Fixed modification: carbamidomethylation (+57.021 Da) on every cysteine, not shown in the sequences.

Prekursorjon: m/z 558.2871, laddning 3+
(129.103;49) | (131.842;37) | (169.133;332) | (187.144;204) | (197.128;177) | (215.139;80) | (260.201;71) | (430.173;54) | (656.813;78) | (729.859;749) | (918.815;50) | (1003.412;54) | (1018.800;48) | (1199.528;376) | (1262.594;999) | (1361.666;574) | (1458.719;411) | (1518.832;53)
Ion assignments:
| m/z | ion |
|---|---|
| 1262.594 | y10 |
| 1361.666 | y11 |
| 1458.719 | y12 |
| 729.859 | y12 2+ |
| 215.139 | b2 |
| 129.103 | y1-H2O |
| 197.128 | b2-H2O |
| 187.144 | a2 |
Peptide matches:
1. LTPVAYGCREEHIK - good, 90%
Chemical formula: C73H117N21O22S | Error: -0.5 ppm | Cleavages seen: 3 of 13 | Precursor neutral mass: 1671.839 Da | Order not fixed by the main ion series: L1-T2, A5-K14

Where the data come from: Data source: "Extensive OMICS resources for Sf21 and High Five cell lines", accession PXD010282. Species in the dataset: Spodoptera frugiperda and Trichoplusia ni. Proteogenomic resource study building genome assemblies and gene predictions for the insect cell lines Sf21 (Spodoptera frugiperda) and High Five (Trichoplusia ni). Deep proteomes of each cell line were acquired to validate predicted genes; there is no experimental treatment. Sample conditions: strain: High Five; material: cells; extract: tryptic peptides, high pH reversed-phase prefractionated; method: MaxQuant Andromeda peak list, HCD FTMS. Digest: trypsin. Processing: isotope clusters collapsed and converted to charge 1; other peaks left as measured.